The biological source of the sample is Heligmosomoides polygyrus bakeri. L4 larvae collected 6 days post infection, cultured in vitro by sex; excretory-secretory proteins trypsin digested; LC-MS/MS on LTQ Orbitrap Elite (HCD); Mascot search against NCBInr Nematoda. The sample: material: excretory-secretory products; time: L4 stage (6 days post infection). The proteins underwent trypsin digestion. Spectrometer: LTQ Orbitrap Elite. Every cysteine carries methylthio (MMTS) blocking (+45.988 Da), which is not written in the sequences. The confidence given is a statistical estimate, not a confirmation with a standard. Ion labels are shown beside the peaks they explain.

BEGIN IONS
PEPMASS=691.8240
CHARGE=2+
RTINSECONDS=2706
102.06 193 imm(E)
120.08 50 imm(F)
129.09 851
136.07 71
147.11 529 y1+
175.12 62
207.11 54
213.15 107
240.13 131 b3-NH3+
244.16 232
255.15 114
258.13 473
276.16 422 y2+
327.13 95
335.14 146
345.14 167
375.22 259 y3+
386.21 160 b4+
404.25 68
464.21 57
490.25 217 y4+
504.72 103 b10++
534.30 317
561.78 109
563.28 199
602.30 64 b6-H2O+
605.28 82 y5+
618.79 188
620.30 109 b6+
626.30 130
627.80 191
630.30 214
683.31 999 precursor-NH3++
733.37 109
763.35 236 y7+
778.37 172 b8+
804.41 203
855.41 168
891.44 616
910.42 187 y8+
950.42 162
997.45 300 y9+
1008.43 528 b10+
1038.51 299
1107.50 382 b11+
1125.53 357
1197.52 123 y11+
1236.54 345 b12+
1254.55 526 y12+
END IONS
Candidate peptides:
#1 KGAESFSADDVEK	very strong
Modified residues: none
Molecular formula: C58H91N15O24
Calculated mass: 1381.6361 Da
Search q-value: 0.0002
Observed mass: 1381.633 Da
Termini: one end was not made by the enzyme
Residues whose order the peaks leave open: A3-E4, S7-A8